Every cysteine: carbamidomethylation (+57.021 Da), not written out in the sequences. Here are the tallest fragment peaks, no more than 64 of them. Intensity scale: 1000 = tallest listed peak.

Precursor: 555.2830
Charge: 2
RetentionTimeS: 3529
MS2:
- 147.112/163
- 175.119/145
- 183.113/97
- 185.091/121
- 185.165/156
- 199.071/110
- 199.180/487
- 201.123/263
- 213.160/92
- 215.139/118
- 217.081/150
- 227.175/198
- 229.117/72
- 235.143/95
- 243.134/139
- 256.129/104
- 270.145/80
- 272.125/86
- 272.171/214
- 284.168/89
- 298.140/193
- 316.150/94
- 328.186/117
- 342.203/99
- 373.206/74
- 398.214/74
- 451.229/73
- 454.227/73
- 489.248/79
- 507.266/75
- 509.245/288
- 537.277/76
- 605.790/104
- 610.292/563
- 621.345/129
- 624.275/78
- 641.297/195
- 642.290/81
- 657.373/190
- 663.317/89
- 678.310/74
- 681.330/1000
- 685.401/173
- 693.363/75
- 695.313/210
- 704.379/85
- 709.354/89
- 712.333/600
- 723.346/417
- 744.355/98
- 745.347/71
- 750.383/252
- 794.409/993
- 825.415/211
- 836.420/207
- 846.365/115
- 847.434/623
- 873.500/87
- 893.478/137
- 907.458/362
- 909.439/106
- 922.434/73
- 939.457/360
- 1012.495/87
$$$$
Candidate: N(deam)TVLATGGYGR
Probability correct: 0.98
Mods: deamidation on N1; Precursor mass error: +0.1 ppm; Matched intensity: 31%; Cleavages seen: 6 of 10; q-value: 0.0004; Observed mass: 1108.551 Da
Labelled peaks: y1 175.119 | b2-H2O 199.071 | b2 217.081 | b3-H2O 298.140 | b3 316.150 | y5 509.245 | y6 610.292 | y7-H2O 663.317 | y7 681.330 | y8 794.409 | y9 893.478

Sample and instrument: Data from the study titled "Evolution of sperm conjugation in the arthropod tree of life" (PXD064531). Sample details: organism: Cuerna striata; material: spermatostyles (pooled from several males); extract: SDS-PAGE gel slice, in-gel tryptic digest; fraction: gel slice 3. The digestion used trypsin. The experiment used Orbitrap Fusion Lumos as its mass spectrometer.